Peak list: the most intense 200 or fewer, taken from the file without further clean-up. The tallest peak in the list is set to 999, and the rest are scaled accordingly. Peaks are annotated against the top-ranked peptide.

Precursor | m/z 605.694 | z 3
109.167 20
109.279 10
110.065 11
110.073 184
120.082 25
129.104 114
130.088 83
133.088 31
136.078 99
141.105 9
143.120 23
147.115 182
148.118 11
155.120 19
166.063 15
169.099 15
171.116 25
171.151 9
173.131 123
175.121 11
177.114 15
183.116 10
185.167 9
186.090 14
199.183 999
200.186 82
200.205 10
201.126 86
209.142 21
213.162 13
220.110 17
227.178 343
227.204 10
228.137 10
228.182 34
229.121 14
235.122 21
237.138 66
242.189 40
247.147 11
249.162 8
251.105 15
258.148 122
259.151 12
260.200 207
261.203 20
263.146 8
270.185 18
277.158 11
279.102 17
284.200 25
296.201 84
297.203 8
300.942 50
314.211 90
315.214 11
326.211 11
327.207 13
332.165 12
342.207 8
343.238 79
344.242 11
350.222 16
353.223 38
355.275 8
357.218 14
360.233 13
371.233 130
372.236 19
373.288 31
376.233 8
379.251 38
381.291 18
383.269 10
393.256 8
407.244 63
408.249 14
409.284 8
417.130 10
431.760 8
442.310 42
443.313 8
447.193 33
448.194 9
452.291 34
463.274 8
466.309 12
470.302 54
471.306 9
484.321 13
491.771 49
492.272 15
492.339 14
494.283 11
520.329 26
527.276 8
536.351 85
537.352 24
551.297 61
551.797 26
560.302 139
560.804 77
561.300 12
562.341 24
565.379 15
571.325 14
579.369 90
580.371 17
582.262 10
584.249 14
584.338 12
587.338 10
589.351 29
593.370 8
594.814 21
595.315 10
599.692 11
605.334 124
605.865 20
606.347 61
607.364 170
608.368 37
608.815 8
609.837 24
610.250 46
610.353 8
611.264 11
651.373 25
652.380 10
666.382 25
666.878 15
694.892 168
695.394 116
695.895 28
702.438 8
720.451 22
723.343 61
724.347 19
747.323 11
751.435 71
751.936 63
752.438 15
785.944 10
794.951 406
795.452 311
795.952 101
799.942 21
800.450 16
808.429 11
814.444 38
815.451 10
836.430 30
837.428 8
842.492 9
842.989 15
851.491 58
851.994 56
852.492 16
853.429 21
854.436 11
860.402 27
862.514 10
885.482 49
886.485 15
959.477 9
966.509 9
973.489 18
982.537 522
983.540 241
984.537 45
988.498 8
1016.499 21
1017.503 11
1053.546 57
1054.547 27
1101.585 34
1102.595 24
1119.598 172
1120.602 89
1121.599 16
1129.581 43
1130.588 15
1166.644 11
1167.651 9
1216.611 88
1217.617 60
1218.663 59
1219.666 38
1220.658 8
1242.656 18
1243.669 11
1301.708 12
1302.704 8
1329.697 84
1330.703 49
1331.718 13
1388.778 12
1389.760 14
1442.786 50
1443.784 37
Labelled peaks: y1 (147.115), y2 (260.200), y3 (373.288), y4 (536.351), y5 (651.373), y6 (814.444), y7 (885.482), y8 (982.537), y8^2 (491.771), y9 (1119.598), y9^2 (560.302), y10 (1218.663), y10^2 (609.837), y11^2 (666.382), y12 (1388.778), y12^2 (694.892), y13^2 (751.435), y14^2 (794.951), y15^2 (851.491), b2 (227.178), b3 (314.211), b5 (484.321), b13 (1442.786), y1-H2O (129.104), y1-NH3 (130.088), y2-H2O (242.189), y3-H2O (355.275), y9-H2O (1101.585), y9-H2O^2 (551.297), y14-H2O^2 (785.944), y15-H2O^2 (842.492), b3-H2O (296.201), b4-H2O (409.284), b5-H2O (466.309), a2 (199.183), prec-H2O^3 (599.692), PA-CO internal (141.105), LG-CO internal (143.120), PA internal (169.099), LG internal (171.116), LS-CO internal (173.131), LS-H2O internal (183.116), LV-CO internal (185.167), LS internal (201.126), VH-CO internal (209.142), LV internal (213.162), HP internal (235.122), VH internal (237.138), YI-CO internal (249.162), YD-CO internal (251.105), SLG internal (258.148), GLV internal (270.185), YI internal (277.158), YD internal (279.102), LGL internal (284.200), PAY internal (332.165), LVH internal (350.222), LSLG internal (371.233), LGLV internal (383.269), GLVH internal (407.244), PAYD internal (447.193), PAYDYI internal (723.343), immonium H (110.073), immonium Y (136.078), y1 iso1 (148.118), a2 iso1 (200.186), b2 iso1 (228.182), SLG internal iso1 (259.151), y2 iso1 (261.203), b3-H2O iso1 (297.203), b3 iso1 (315.214), LSLG internal iso1 (372.236), GLVH internal iso1 (408.249), PAYD internal iso1 (448.194), y8^2 iso1 (492.272), y4 iso1 (537.352), y9-H2O^2 iso1 (551.797), y9^2 iso1 (560.804), y9^2 iso2 (561.300), y5 iso1 (652.380), y11^2 iso1 (666.878), y12^2 iso1 (695.394), y12^2 iso2 (695.895), PAYDYI internal iso1 (724.347), y13^2 iso1 (751.936), y13^2 iso2 (752.438), y14^2 iso1 (795.452), y14^2 iso2 (795.952), y6 iso1 (815.451), y15-H2O^2 iso1 (842.989), y15^2 iso1 (851.994), y15^2 iso2 (852.492), y7 iso1 (886.485), y8 iso1 (983.540), y8 iso2 (984.537), y9-H2O iso1 (1102.595), y9 iso1 (1120.602), y9 iso2 (1121.599), y10 iso1 (1219.666), b13 iso1 (1443.784)
Interpretation: LLSLGLVHPAYDYILK - confident, 99%
Theoretical neutral mass: 1814.0342 Da | Explained intensity: 75% | Measured neutral mass: 1814.060 Da | Stretches of unproven order: none

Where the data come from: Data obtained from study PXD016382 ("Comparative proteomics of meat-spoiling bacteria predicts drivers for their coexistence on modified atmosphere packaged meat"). Sample details: material: bacterial cells; medium: meat simulation medium; time: exponential growth phase. Protein digestion was performed with trypsin. Mass spectrometer Q Exactive HF-X, fragmentation HCD.